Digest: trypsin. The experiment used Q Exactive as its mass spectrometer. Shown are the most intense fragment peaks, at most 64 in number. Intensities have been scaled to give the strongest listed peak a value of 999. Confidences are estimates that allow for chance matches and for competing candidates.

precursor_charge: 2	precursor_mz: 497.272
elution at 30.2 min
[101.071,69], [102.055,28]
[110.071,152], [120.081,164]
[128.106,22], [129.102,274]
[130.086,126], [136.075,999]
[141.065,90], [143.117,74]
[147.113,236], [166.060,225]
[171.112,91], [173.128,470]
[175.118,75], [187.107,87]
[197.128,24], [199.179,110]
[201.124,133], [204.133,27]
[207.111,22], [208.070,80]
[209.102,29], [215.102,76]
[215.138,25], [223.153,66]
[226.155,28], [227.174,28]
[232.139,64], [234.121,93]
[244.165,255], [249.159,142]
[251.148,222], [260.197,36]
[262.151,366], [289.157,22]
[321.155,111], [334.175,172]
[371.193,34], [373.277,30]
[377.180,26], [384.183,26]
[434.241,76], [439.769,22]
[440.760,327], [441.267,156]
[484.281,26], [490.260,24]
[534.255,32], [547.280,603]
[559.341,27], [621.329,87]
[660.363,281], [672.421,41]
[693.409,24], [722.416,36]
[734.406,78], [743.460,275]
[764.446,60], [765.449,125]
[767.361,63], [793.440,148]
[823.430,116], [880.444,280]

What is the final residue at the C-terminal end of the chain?
R (arginine).

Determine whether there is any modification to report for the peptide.
No.

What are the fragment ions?
136.075 Y immonium, 143.117 a2, 171.112 b2, 175.118 y1, 262.151 y2, 334.175 b3, 377.180 y3, 490.260 y4, 547.280 y5, 660.363 y6, 823.430 y7, 880.444 y8

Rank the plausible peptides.
LGYIGLDSR (confidence 0.99)

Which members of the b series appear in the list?
b2 and b3.